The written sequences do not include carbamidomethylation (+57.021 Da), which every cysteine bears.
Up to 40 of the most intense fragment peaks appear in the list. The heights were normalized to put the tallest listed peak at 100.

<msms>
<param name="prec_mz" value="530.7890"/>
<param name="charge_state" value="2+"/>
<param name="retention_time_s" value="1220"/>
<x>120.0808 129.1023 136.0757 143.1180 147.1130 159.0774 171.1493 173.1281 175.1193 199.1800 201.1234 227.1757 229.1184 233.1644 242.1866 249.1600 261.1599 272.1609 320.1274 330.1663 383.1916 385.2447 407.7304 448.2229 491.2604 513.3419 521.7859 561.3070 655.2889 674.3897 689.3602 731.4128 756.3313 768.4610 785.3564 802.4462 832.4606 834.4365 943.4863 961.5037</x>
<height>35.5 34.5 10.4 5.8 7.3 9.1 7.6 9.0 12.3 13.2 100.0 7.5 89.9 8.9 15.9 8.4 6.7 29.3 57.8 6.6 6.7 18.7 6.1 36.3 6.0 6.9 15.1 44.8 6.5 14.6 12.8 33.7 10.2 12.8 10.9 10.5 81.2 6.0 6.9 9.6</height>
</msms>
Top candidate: VETGILKPGM[Oxidation] (50%); alternatively VETGILKP[Oxidation]GM (45%)
Observed mass: 1059.563 Da
Peak assignments for the leading candidate: y2-CH4SO = 159.08; internal-IL-CO = 199.18; a2 = 201.12; internal-IL = 227.18; b2 = 229.12; internal-LK = 242.19; internal-TGI = 272.16; y3 = 320.13; b3 = 330.17; internal-TGIL = 385.24; y8-H2O²⁺ = 407.73; y4 = 448.22; precursor-H2O²⁺ = 521.79; y5 = 561.31; y6 = 674.39; y7 = 731.41; y8-CH4SO = 768.46; y8 = 832.46; y9-H2O = 943.49; y9 = 961.50

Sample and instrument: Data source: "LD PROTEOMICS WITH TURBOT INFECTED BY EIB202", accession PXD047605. Taxonomy: Scophthalmus maximus. Recorded for this sample: material: liver lipid droplets; time: 48 hours post-injection; treatment: PBS injection (control). Proteolytic enzyme: trypsin. Peptides were fragmented with HCD and the spectra were recorded on Q Exactive HF.